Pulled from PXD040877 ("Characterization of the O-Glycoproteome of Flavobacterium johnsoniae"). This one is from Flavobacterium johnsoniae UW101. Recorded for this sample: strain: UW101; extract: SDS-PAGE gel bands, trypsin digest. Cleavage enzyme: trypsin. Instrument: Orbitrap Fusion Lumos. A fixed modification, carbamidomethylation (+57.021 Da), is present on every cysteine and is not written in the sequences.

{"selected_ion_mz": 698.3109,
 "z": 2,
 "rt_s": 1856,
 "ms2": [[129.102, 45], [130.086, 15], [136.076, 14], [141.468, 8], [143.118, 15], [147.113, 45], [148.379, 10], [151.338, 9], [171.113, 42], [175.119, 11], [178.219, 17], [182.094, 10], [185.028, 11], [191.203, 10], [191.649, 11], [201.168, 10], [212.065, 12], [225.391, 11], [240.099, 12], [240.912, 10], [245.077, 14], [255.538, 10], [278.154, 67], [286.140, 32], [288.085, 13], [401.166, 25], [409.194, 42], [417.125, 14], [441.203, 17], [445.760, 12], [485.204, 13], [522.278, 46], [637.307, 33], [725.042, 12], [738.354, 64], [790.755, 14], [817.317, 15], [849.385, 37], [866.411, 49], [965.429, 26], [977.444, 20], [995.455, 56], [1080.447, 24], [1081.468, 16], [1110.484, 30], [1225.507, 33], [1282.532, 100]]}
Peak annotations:
129.102  y1-18
130.086  y1-17
143.118  a2
147.113  y1
171.113  b2
245.077  int(DE)
278.154  y2
286.140  b3
288.085  int(GDD)
401.166  b4
409.194  y3
417.125  int(GDDE)
522.278  y4
637.307  y5
738.354  y6
849.385  y7-17
866.411  y7
977.444  y8-18
995.455  y8
1110.484  y9
1225.507  y10
1282.532  y11
Possible sequences:
1. LGDDEQTDLMMK (prob. 99%)
Matched intensity: 72% | Cleavages seen: 11 of 11 | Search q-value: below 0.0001 | Protein: Spermine/spermidine N-acetyltransferase (Fjoh_3300, A5FEQ7) | Protein positions: 158-169 | Organism: Flavobacterium johnsoniae | Neutral mass: 1394.607 Da | Residues whose order the peaks leave open: none